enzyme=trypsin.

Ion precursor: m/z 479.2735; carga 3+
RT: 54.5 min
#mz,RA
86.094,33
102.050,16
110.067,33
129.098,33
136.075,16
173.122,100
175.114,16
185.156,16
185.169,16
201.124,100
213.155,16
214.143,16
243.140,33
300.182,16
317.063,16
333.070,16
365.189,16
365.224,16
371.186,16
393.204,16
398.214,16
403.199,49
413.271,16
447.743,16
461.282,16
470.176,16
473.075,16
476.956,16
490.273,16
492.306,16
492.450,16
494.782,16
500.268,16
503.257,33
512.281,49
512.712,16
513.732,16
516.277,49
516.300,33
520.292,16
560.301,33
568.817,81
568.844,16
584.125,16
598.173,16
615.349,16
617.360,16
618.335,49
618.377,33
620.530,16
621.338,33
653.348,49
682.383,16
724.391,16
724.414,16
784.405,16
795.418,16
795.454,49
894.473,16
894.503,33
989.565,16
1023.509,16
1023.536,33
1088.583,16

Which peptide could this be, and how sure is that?
#1 SLVLEVAAHLGGNR (prob. 0.99)

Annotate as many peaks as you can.
201.12	b2+
568.82	y11++
403.20	y4+
618.34	y12++
653.35	y6+
86.09	immonium L/I
503.26	y10-H2O++
560.30	y11-NH3++
894.50	y9+
1023.54	y10+
398.21	y8++
413.27	b4+
447.74	y9++
724.39	y7+
795.42	y8+

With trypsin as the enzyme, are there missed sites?
No missed cleavages.

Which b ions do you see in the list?
b2 and b4.

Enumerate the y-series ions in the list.
y4, y6, y7, y8, y9, y10, y11 and y12.